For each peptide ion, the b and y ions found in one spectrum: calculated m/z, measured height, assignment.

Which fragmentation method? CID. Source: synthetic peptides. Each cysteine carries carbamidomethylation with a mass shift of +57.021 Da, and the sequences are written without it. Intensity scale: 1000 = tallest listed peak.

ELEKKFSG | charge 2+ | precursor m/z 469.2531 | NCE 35
163.07 : 240 (y2), 243.13 : 150 (b2), 283.67 : 260 (y5²⁺), 310.14 : 160 (y3), 348.19 : 120 (y6²⁺), 372.18 : 80 (b3), 388.22 : 90 (b6²⁺), 404.73 : 760 (y7²⁺), 431.74 : 90 (b7²⁺), 438.23 : 390 (y4),
500.27 : 20 (b4), 566.33 : 1000 (y5), 628.37 : 120 (b5), 695.37 : 890 (y6), 775.43 : 160 (b6), 808.46 : 20 (y7)

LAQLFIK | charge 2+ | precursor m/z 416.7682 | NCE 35
147.11 : 50 (y1), 185.13 : 360 (b2), 260.20 : 60 (y2), 260.68 : 20 (y4²⁺), 313.19 : 90 (b3), 324.71 : 120 (y5²⁺), 360.23 : 40 (y6²⁺), 407.27 : 580 (y3), 426.27 : 30 (b4), 520.35 : 240 (y4),
573.34 : 40 (b5), 648.41 : 1000 (y5), 686.42 : 90 (b6), 719.45 : 180 (y6)

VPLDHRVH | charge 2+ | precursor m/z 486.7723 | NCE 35
156.08 : 66 (y1), 197.13 : 53 (b2), 255.15 : 13 (y2), 310.21 : 13 (b3), 332.17 : 39 (y5²⁺), 359.70 : 39 (b6²⁺), 388.71 : 79 (y6²⁺), 409.24 : 197 (b7²⁺), 411.25 : 92 (y3), 425.24 : 237 (b4),
437.24 : 1000 (y7²⁺), 548.31 : 303 (y4), 562.30 : 39 (b5), 663.33 : 158 (y5), 718.40 : 26 (b6), 776.42 : 118 (y6), 817.47 : 92 (b7), 873.47 : 26 (y7)

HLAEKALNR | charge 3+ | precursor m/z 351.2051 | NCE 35
145.08 : 35 (y2²⁺), 175.12 : 163 (y1), 201.63 : 58 (y3²⁺), 226.12 : 47 (b4²⁺), 237.15 : 198 (y4²⁺), 251.15 : 489 (b2), 289.16 : 465 (y2), 290.17 : 128 (b5²⁺), 301.19 : 256 (y5²⁺), 322.19 : 163 (b3),
325.68 : 454 (b6²⁺), 365.71 : 47 (y6²⁺), 382.23 : 105 (b7²⁺), 401.23 : 546 (y7²⁺), 402.25 : 1000 (y3), 439.25 : 128 (b8²⁺), 451.23 : 407 (b4), 457.77 : 745 (y8²⁺), 473.28 : 803 (y4), 579.32 : 221 (b5),
601.38 : 47 (y5)

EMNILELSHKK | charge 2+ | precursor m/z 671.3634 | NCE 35
261.09 : 81 (b2), 275.21 : 68 (y2), 371.22 : 27 (y6²⁺), 375.13 : 230 (b3), 412.27 : 149 (y3), 427.76 : 41 (y7²⁺), 484.30 : 54 (y8²⁺), 488.22 : 189 (b4), 499.30 : 365 (y4), 534.26 : 54 (b9²⁺),
541.32 : 473 (y9²⁺), 598.31 : 189 (b10²⁺), 601.30 : 122 (b5), 606.84 : 243 (y10²⁺), 612.38 : 514 (y5), 730.34 : 81 (b6), 741.43 : 541 (y6), 843.43 : 54 (b7), 854.51 : 1000 (y7), 930.46 : 14 (b8),
967.59 : 189 (y8), 1067.52 : 81 (b9), 1081.64 : 189 (y9), 1195.61 : 338 (b10)

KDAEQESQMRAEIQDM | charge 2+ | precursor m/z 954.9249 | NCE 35
393.14 : 30 (y3), 444.21 : 40 (b4), 458.70 : 20 (b8²⁺), 497.23 : 10 (y8²⁺), 506.23 : 20 (y4), 572.27 : 30 (b5), 602.27 : 20 (b10²⁺), 637.79 : 20 (b11²⁺), 669.29 : 20 (y11²⁺), 701.31 : 70 (b6),
702.31 : 120 (b12²⁺), 706.31 : 20 (y6), 733.32 : 20 (y12²⁺), 758.86 : 120 (b13²⁺), 788.34 : 50 (b7), 822.89 : 340 (b14²⁺), 833.36 : 40 (y14²⁺), 862.41 : 140 (y7), 880.40 : 1000 (b15²⁺), 890.88 : 800 (y15²⁺),
916.40 : 50 (b8), 993.45 : 100 (y8), 1047.44 : 50 (b9), 1121.51 : 40 (y9), 1203.54 : 70 (b10), 1208.54 : 180 (y10), 1274.58 : 50 (b11), 1337.58 : 90 (y11), 1403.62 : 140 (b12), 1465.64 : 70 (y12),
1516.71 : 130 (b13), 1594.68 : 30 (y13), 1665.72 : 70 (y14), 1780.75 : 50 (y15)